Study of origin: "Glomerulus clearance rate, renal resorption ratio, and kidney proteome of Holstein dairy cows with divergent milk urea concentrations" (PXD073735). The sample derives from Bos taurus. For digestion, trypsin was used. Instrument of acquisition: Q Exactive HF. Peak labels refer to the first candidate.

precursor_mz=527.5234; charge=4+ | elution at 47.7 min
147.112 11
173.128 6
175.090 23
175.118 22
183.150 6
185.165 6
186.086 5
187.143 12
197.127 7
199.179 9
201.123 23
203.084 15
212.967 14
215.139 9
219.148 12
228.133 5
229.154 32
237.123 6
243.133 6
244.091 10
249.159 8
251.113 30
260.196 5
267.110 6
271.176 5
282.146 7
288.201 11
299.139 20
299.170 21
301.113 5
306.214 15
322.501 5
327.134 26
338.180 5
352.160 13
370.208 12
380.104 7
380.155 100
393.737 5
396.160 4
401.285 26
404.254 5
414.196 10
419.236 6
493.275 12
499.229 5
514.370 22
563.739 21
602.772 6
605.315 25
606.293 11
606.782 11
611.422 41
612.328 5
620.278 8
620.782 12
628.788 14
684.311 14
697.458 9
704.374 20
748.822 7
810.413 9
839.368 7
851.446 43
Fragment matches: y1 +R 175.118 | y2 +L 288.201 | y3 +I 401.285 | y4 +L 514.370 | y5 +P 611.422 | y5++ 306.214 | b9++ 563.739 | b10++ +L 620.278 | b11++ +Q 684.311 | b12++ +E 748.822 | y2-NH3 271.176 | a2 237.123 | internal GLQ 299.170 | b10++ iso1 620.782
Ranking:
#1 YTC(pam)HVQHEGLQEPLILR (prob. 99%)
Mods: propionamide on C3; Formula: C93H147N27O27S; Theoretical neutral mass: 2106.0680 Da; Bonds covered: 8 of 16; Precursor neutral mass: 2106.064 Da; Residues whose order the peaks leave open: Y1-G9